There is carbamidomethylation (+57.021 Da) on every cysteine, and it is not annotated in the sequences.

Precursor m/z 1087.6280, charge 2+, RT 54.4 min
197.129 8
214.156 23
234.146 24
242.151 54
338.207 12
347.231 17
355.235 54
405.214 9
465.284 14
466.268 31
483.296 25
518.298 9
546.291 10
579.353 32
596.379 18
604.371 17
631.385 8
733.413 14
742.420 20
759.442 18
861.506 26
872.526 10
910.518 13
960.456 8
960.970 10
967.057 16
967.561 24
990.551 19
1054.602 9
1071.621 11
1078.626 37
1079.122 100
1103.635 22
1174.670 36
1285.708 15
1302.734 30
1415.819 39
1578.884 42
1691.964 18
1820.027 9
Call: QLLQLYLQALEKEGSLLSK, 0.99
PTMs: none | Chemical formula: C99H168N24O30 | Precursor mass error: +2.6 ppm | Matched intensity: 95% | Cleavages seen: 14 of 18 | Neutral mass: 2173.241 Da
Fragment annotation: 214.156 -> a(2), 234.146 -> y(2), 242.151 -> b(2), 338.207 -> b(3)-NH3, 347.231 -> y(3), 355.235 -> b(3), 405.214 -> internal QLY, 465.284 -> b(4)-H2O, 466.268 -> b(4)-NH3, 483.296 -> b(4), 518.298 -> internal LQLY, 579.353 -> b(5)-NH3, 596.379 -> b(5), 604.371 -> y(6), 733.413 -> y(7), 742.420 -> b(6)-NH3, 759.442 -> b(6), 861.506 -> y(8), 872.526 -> b(7), 910.518 -> y(16)²⁺, 967.057 -> y(17)²⁺, 967.561 -> y(17)²⁺ M+1, 990.551 -> y(9), 1054.602 -> b(9)-NH3, 1071.621 -> b(9), 1078.626 -> prec-H2O²⁺, 1079.122 -> prec-NH3²⁺, 1103.635 -> y(10), 1174.670 -> y(11), 1285.708 -> y(12)-NH3, 1302.734 -> y(12), 1415.819 -> y(13), 1578.884 -> y(14), 1691.964 -> y(15), 1820.027 -> y(16)

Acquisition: Sample species: Homo sapiens. Protease used: trypsin. Precursor fragmentation: HCD.